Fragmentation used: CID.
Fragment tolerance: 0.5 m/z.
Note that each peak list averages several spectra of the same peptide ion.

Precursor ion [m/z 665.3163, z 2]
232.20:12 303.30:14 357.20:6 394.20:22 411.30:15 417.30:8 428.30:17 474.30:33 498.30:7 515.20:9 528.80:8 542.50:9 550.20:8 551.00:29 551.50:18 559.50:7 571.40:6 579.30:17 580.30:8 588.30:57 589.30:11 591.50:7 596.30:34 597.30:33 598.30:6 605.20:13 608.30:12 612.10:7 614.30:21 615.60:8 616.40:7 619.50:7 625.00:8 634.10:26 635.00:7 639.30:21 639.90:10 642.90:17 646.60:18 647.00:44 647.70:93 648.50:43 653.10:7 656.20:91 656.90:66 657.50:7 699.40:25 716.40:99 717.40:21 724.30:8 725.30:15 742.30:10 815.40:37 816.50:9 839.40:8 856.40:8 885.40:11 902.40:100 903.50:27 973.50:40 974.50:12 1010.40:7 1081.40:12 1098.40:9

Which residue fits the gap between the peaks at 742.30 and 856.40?
With a residue mass of 114.04, asparagine (N) matches the gap of 114.10.

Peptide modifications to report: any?
No, none.

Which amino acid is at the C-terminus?
Arginine, written R.

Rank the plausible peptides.
GGNQASVQNGNAGR (confident)

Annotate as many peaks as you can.
232.20 [y2] | 303.30 [y3] | 357.20 [b4] | 411.30 [b5-NH3] | 417.30 [y4] | 428.30 [b5] | 474.30 [y5] | 498.30 [b6-NH3] | 515.20 [b6] | 551.50 [y11(2+)] | 571.40 [y6-NH3] | 588.30 [y6] | 589.30 [y6 isotope] | 596.30 [b7-H2O] | 608.30 [y12(2+)] | 614.30 [b7] | 656.20 [prec-H2O(2+)] | 716.40 [y7] | 717.40 [y7 isotope] | 724.30 [b8-H2O] | 725.30 [b8-NH3] | 742.30 [b8] | 815.40 [y8] | 816.50 [y8 isotope] | 839.40 [b9-NH3] | 856.40 [b9] | 885.40 [y9-NH3 or a10] | 902.40 [y9] | 903.50 [y9 isotope] | 973.50 [y10] | 974.50 [y10 isotope] | 1010.40 [b11-NH3] | 1081.40 [b12-NH3] | 1098.40 [b12]

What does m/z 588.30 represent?
m/z 588.30 is due to y6, that is, the last 6 residues (NGNAGR), charge 1+.